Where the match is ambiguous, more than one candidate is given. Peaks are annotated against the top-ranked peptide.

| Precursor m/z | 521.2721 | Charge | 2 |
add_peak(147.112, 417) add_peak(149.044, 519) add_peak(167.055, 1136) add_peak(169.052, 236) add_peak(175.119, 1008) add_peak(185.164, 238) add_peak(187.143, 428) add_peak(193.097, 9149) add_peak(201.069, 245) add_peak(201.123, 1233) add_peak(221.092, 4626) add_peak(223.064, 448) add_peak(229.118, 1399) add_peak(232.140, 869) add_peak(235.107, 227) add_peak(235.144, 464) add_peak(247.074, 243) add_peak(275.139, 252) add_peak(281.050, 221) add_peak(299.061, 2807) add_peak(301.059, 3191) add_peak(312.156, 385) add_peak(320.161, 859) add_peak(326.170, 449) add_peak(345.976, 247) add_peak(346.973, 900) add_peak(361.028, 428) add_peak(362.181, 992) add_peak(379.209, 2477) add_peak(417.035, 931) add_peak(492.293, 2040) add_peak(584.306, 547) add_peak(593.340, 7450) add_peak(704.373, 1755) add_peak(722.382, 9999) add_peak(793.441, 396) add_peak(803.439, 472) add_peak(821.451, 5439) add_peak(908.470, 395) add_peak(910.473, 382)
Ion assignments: 175.12 y1 +R | 232.14 y2 +G | 379.21 y3 +F | 492.29 y4 +L | 593.34 y5 +T | 722.38 y6 +E | 821.45 y7 +V | 221.09 b2 +GY | 320.16 b3 +V | 362.18 y3-NH3 | 704.37 y6-H2O | 803.44 y7-H2O | 193.10 a2 | 201.12 internal-VE-CO | 229.12 internal-VE
First choice: GYVETLFGR, confident
PTMs: none | Elemental formula: C48H72N12O14 | Theoretical neutral mass: 1040.5291 Da | Precursor mass error: +0.5 ppm | Matched intensity: 76% | Bond coverage: 7 of 8 | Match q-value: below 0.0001 | Taxon: Bdellovibrio bacteriovorus | Precursor neutral mass: 1040.530 Da

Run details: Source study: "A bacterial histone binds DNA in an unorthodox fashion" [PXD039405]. Conditions of this sample: organism: Bdellovibrio bacteriovorus; material: cells; extract: whole cell extract; method: Q Exactive, HCD, 120 min gradient. Enzyme used for proteolysis: trypsin. MS/MS fragmentation: HCD.